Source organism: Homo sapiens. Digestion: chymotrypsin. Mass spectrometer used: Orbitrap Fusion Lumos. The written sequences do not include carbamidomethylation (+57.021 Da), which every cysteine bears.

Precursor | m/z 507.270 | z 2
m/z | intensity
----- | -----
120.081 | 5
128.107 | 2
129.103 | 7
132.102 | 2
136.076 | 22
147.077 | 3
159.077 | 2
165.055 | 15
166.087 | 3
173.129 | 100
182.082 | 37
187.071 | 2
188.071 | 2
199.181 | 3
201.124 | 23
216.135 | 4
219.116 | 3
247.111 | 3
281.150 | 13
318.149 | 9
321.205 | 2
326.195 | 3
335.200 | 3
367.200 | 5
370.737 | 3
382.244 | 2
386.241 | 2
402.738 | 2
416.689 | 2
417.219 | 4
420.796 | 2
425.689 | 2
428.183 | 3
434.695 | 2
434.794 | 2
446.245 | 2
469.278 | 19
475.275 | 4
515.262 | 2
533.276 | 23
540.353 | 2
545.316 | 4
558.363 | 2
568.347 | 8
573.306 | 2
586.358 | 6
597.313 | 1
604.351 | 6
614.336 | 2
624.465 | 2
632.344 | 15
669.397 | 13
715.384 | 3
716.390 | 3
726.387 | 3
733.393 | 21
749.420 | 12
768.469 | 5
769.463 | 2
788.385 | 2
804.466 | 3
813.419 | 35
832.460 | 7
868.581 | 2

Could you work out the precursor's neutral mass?
A neutral mass of 1012.525 Da follows from (m/z − 1.00728) × 2.

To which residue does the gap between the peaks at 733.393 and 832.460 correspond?
Gap: 99.067 | Match: valine (V) | Residue mass: 99.068

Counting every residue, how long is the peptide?
Residue count: 9.

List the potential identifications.
SISKGLM(ox)VY - 99%

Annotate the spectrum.
136.076 -> Y immonium; 173.129 -> a2+; 182.082 -> y1+; 201.124 -> b2+; 216.135 -> int SK; 219.116 -> int M(ox)V-CO; 247.111 -> int M(ox)V; 281.150 -> y2+; 318.149 -> int GLM(ox); 367.200 -> b7++; 386.241 -> int ISKG; 417.219 -> int GLM(ox)V; 428.183 -> y3+; 446.245 -> int KGLM(ox); 475.275 -> precursor-CH4SO++; 558.363 -> a6+; 568.347 -> b6-H2O+; 586.358 -> b6+; 669.397 -> b7-CH4SO+; 715.384 -> b7-H2O+; 726.387 -> y6+; 733.393 -> b7+; 749.420 -> y7-CH4SO+; 804.466 -> a8+; 813.419 -> y7+; 832.460 -> b8+

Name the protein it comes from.
A-kinase anchor protein 4 (AKAP4, Q5JQC9), residues 328 to 336.

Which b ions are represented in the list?
b2, b6, b7 and b8.